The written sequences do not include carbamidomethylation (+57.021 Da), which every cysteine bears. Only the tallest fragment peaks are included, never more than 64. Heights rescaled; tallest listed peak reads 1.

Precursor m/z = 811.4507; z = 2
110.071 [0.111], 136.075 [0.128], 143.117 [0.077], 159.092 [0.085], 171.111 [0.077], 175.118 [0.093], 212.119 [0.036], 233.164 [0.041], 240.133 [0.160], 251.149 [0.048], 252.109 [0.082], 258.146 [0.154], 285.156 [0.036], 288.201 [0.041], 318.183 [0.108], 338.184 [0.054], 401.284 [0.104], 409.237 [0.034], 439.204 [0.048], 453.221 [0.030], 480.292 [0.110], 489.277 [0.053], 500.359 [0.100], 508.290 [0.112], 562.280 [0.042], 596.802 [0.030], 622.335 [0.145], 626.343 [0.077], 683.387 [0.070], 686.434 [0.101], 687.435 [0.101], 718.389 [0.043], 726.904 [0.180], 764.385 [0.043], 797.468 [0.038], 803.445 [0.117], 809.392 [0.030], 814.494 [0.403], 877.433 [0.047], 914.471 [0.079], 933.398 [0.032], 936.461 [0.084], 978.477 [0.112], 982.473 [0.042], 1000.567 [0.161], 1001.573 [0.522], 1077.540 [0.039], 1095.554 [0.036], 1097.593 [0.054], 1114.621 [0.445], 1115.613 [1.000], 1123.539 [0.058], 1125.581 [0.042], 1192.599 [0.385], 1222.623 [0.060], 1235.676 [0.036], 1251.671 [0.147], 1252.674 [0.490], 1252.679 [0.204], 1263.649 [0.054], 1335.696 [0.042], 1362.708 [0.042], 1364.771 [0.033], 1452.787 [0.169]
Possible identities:
1) AVSLHNWQWVLLR 99%
PTMs: none | Chemical formula: C77H116N22O17 | Calculated mass: 1620.8889 Da | Precursor error: -1.3 ppm | Share of listed intensity explained: 41% | Cleavages seen: 11 of 12 | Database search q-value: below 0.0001 | Protein's organism: Sus scrofa | Precursor neutral mass: 1620.887 Da | Order not shown by the fragments: A1-V2
Fragment ions:
175.118,y1
288.201,y2
401.284,y3
500.359,y4
686.434,y5
814.494,y6
1000.567,y7
1114.621,y8
1251.671,y9
626.343,y9++
1364.771,y10
171.111,b2
258.146,b3
508.290,b5
622.335,b6
936.461,b8
797.468,y6-NH3
1097.593,y8-NH3
240.133,b3-H2O
143.117,a2
480.292,a5
338.184,SLH internal
110.071,imm(H)
159.092,imm(W)
1252.679,y9 13C

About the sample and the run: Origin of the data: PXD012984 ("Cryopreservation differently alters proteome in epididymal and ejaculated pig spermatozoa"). The analysed material came from Sus scrofa domesticus. The sample: material: spermatozoa. Proteolysis: trypsin. MS instrument: TripleTOF 5600.